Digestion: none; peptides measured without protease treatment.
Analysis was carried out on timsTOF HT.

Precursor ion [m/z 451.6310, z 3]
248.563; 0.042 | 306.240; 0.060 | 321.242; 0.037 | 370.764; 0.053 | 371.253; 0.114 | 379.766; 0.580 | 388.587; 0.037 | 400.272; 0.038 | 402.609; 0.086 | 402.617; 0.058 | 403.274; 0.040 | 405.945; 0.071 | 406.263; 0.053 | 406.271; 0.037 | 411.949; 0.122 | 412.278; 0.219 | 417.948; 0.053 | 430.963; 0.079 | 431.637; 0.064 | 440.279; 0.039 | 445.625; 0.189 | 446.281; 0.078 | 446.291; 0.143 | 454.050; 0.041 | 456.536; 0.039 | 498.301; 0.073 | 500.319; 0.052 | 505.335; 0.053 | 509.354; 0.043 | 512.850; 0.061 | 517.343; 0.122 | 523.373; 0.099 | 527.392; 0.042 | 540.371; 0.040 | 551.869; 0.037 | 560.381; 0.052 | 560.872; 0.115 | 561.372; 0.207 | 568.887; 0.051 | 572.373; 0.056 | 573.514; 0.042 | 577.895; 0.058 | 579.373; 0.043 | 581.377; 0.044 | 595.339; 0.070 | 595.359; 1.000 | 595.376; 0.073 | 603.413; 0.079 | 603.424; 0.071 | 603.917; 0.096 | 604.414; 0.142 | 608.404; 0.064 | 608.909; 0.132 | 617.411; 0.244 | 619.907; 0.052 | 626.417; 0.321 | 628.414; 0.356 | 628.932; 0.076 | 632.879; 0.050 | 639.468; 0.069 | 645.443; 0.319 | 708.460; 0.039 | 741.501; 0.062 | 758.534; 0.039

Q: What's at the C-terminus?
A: Threonine, symbol T.

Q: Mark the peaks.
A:
ion	m/z
y4+	517.343
y5+ +K	645.443
y6+ +I	758.534
y6++	379.766
y10++	628.414
b5+	595.359
b9++	560.872
b10++ +L	617.411
y4-NH3+	500.319
y6-NH3+	741.501
y6-H2O++	370.764
y6-NH3++	371.253
y10-NH3++	619.907
b9-H2O++	551.869
b10-H2O++	608.404
b10-NH3++	608.909
precursor-H2O+++	445.625
LRLD internal	498.301

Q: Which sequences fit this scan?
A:
  PLRLDIKRKLT (confidence 0.99)

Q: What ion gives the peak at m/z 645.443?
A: The identity of the m/z 645.443 peak is y5+: the last 5 residues (KRKLT), charge 1+.

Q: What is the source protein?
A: Coatomer subunit beta' (Copb2, O55029), residues 2 to 12.

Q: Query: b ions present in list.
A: b5, b9 and b10.